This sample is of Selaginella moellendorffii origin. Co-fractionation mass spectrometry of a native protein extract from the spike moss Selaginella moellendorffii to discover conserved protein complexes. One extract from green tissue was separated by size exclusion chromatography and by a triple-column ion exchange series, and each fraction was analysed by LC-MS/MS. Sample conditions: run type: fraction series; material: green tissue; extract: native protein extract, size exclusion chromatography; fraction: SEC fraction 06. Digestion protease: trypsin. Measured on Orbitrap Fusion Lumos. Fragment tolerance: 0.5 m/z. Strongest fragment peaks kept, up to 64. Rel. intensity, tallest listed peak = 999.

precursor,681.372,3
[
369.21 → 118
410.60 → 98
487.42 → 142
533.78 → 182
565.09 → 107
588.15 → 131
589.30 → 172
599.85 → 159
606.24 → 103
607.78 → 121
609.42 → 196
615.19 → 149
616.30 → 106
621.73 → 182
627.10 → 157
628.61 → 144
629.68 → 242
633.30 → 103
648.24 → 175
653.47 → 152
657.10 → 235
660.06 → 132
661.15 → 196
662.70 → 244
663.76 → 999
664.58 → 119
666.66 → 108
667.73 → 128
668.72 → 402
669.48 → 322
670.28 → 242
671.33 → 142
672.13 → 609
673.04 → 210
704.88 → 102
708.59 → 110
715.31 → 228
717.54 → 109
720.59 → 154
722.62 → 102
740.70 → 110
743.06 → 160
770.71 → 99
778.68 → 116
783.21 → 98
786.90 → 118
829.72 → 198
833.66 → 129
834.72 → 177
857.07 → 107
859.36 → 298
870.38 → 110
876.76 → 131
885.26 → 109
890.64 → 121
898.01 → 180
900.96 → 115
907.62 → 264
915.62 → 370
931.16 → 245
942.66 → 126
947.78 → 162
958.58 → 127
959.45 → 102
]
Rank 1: VLLTTVIASSVENDLQDPK
Chance of being right: 0.99
Chemical formula: C89H152N22O32 | Monoisotopic mass: 2041.0943 Da | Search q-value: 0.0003 | Measured neutral mass: 2041.094 Da | Residues the ladder does not order: V1-L2, L3-V6, I7-V11, E12-N13, D14-L15, Q16-K19
Annotation: {"487.42": "y(4)", "715.31": "y(6)", "958.58": "y(8)", "708.59": "y(13)^2", "915.62": "y(17)^2", "778.68": "b(15)^2", "609.42": "b(6)-H2O"}